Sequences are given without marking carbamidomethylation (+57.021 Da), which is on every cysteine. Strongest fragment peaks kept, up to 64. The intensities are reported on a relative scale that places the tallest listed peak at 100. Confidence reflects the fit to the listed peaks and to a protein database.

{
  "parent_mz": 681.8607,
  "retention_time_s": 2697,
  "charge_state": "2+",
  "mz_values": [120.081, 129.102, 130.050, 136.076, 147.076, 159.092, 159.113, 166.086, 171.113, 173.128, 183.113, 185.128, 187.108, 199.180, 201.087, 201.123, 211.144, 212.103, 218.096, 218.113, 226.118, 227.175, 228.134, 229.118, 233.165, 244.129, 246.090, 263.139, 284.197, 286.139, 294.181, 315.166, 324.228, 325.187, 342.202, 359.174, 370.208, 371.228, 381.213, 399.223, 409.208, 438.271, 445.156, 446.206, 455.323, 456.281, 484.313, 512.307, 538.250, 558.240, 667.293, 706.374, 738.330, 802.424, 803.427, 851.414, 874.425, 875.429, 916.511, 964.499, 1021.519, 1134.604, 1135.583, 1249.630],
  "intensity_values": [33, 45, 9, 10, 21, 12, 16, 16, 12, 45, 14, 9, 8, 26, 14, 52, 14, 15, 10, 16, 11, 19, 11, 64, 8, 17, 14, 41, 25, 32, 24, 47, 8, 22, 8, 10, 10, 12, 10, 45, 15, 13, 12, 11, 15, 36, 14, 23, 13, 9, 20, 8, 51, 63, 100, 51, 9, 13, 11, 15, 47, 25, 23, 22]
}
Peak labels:
166.086  y1 +F
294.181  y2 +K
409.208  y3 +D
538.250  y4 +E
667.293  y5 +E
738.330  y6 +A
851.414  y7 +L
964.499  y8 +L
1021.519  y9 +G
1134.604  y10 +L
1249.630  y11 +D
229.118  b2 +ID
342.202  b3 +L
399.223  b4 +G
512.307  b5 +L
381.213  b4-H2O
201.123  a2
371.228  a4
484.313  a5
284.197  int. LGL
286.139  int. DLG
445.156  int. AEED
120.081  F immonium
Rank 1: IDLGLLAEEDKF (near certain)
Elemental formula: C62H99N13O21 | Precursor mass error: -0.7 ppm | Bond coverage: 11 of 11 | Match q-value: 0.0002 | Protein's organism: Legionella pneumophila | Precursor neutral mass: 1361.707 Da | Specificity: one end was not made by the enzyme

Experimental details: Species sampled: Legionella pneumophila. Proteolytic enzyme: trypsin. Acquisition: HCD on Q Exactive.